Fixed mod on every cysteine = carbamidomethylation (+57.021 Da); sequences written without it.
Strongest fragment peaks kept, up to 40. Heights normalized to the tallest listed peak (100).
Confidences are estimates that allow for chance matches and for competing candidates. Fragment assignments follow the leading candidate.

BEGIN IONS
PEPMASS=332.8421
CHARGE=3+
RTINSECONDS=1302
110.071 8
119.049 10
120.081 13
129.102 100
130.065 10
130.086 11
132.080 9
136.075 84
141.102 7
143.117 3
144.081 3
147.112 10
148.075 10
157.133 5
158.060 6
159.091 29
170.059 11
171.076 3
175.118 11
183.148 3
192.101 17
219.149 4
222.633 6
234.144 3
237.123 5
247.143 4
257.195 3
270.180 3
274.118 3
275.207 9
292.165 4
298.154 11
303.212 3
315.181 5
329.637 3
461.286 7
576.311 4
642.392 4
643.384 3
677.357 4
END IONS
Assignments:
175.118  y1 +R
303.212  y2 +K
576.311  y5 +SGE
677.357  y6 +T
292.165  a3
120.081  Imm-F
Matches: {"FATTSGEKR": 0.90}
Mods: none; Chemical formula: C42H69N13O15; Theoretical neutral mass: 995.5036 Da; Precursor mass error: +0.9 ppm; Explained intensity: 9%; Protein: Molecular chaperone HtpG (J8J21_22450, A0ABD4Q6T0); Protein positions: 65-73; Neutral mass: 995.504 Da; Residues the ladder does not order: F1-T3, S5-E7

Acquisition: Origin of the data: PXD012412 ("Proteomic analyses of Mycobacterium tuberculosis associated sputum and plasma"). Species in the dataset: Mycobacterium tuberculosis and Homo sapiens. Sample conditions: extract: FASP tryptic digest. For digestion, trypsin was used. Setup: Q Exactive, HCD.